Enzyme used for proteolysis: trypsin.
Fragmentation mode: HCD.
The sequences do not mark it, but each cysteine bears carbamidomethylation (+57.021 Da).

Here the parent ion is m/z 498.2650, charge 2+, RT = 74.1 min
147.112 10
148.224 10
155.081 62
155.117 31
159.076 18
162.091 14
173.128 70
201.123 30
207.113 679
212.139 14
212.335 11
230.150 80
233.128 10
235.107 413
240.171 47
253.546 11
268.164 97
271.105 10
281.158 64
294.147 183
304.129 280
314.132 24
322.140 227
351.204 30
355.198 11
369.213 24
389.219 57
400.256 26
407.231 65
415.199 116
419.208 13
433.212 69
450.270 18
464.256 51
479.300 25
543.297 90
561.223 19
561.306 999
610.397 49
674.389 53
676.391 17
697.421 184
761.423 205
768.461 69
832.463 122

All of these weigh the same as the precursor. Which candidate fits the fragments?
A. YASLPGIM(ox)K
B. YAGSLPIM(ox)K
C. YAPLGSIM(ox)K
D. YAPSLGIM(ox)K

A, which is YASLPGIM(ox)K. Matching b and y ions: 11 for A, 6 for B, 6 for C and 7 for D.

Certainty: 0.99
Ions assigned: 561.306 y5; 207.113 a2; 235.107 b2; 304.129 b3-H2O; 322.140 b3; 761.423 y7; 697.421 y7-CH4SO; 294.147 y2; 832.463 y8; 415.199 PGIM(ox) internal; 268.164 LPG internal; 230.150 y2-CH4SO; 173.128 SL-CO internal; 768.461 y8-CH4SO; 407.231 y3; 281.158 y5++; 155.081 PG internal; 389.219 y3-H2O; 674.389 y6; 464.256 y4; 201.123 SL internal; 400.256 y4-CH4SO; 369.213 ASLP internal; 159.076 AS internal; 355.198 SLPG internal; 147.112 y1